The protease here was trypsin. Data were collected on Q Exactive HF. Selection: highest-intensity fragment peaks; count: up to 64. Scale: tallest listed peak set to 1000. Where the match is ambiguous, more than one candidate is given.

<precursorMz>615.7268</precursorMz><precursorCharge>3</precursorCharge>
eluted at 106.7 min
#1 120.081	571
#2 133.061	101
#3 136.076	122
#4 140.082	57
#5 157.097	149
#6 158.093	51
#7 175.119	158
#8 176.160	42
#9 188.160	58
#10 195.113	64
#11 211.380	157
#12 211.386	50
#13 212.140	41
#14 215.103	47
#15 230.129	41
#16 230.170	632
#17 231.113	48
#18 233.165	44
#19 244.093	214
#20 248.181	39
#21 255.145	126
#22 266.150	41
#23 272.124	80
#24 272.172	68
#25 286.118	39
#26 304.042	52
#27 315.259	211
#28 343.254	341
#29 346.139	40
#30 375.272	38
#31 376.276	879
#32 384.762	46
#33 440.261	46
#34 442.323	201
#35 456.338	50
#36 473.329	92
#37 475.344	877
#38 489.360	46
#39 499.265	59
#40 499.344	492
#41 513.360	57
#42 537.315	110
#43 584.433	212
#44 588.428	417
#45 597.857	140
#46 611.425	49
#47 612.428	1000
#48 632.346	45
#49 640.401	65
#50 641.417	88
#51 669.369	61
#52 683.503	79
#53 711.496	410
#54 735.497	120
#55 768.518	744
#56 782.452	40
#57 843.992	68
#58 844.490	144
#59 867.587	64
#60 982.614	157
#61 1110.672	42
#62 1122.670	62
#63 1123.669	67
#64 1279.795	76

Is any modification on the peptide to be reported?
Yes, this peptide carries a TMT 6/10/11-plex tag on the N-terminus and a TMT 6/10/11-plex tag on K13.

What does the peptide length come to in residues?
13 amino acid residues.

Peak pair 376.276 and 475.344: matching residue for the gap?
Between the peaks lies a gap of 99.068, matching valine (V), for which the residue mass is 99.068.

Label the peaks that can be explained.
612.428 b4 | 376.276 y1 | 475.344 y2 | 768.518 b6 | 230.170 cleaved tag | 120.081 Imm-F | 499.344 b3 | 588.428 y3 | 711.496 b5 | 343.254 b1 | 244.093 int. DQ | 584.433 a4 | 315.259 a1 | 442.323 b2 | 982.614 b8 | 157.097 int. VG | 735.497 y4 | 272.124 int. GVD | 683.503 a5 | 867.587 b7 | 215.103 int. VD | 1110.672 b9

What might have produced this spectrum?
  (+229.16)-IVGLVGVDQFLVK(+229.16), high

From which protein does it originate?
Elongation factor 2 (Eef2, P58252), residues 469 to 481.

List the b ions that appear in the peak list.
b1, b2, b3, b4, b5, b6, b7, b8 and b9.

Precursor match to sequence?
Taking 615.7253 as the calculated m/z, the error equals +2.4 ppm.